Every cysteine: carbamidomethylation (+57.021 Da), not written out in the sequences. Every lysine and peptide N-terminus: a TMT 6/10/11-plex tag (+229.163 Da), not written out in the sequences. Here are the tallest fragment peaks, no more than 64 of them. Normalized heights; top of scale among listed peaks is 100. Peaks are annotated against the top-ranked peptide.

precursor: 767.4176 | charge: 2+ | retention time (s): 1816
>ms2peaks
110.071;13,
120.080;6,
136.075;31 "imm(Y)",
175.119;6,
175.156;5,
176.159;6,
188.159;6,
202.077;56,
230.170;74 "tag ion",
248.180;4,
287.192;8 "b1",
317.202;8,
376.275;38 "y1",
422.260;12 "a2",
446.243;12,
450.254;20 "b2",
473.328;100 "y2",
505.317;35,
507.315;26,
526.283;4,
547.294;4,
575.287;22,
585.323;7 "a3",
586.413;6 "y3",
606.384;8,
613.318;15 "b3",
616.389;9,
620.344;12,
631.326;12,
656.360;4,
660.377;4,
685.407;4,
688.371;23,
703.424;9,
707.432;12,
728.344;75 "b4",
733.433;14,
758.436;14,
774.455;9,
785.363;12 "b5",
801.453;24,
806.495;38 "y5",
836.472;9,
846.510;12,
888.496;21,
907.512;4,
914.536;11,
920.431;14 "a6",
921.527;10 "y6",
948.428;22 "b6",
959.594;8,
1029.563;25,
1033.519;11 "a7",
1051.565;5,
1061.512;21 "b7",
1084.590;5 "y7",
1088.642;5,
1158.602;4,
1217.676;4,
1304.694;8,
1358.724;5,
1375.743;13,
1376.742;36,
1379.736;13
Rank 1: GYYN(deam)GYIPK 99%
Theoretical neutral mass: 1532.8281 Da | Error: -4.8 ppm | Intensity explained: 48% | Bond coverage: 8 of 8 | Protein match: Ring-cleaving dioxygenase (EU348_06765, A0A411DKV8) | Protein positions: 140-148

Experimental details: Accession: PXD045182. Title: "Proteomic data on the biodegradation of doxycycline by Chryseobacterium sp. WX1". The sample is from Chryseobacterium sp. P567. Recorded for this sample: strain: WX1; material: cells; time: 24 h; medium: doxycycline degradation medium. The protein sample was treated with trypsin for digestion. MS/MS on Orbitrap Exploris 480, fragmentation by HCD.